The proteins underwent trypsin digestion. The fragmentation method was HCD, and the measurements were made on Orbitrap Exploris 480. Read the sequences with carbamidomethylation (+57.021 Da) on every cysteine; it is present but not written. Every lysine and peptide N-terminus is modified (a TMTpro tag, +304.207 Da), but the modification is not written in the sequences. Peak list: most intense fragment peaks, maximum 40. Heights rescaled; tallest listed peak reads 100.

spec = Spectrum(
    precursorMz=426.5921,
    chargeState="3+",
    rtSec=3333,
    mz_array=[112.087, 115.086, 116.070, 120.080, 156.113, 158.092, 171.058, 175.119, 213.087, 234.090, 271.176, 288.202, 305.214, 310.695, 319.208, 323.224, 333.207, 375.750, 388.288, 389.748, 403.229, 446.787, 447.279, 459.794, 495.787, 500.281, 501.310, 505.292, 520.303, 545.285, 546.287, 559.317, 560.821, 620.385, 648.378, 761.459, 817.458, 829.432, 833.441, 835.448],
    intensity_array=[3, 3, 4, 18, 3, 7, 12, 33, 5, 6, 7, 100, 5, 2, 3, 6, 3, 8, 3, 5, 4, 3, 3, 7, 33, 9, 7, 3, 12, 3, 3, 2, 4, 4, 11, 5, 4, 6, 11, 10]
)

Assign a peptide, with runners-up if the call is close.
RGFIPN(deam)IR [very high, 99%]

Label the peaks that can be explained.
112.09 R-NH3 immonium
120.08 F immonium
158.09 y1-NH3+
175.12 y1+
213.09 internal PN(deam)
271.18 y2-NH3+
288.20 y2+
305.21 cleaved tag
333.21 b3++
389.75 b4++
403.23 y3+
495.79 b6++
500.28 y4+
501.31 b2-NH3+
648.38 b3-NH3+
761.46 b4-NH3+
817.46 y7+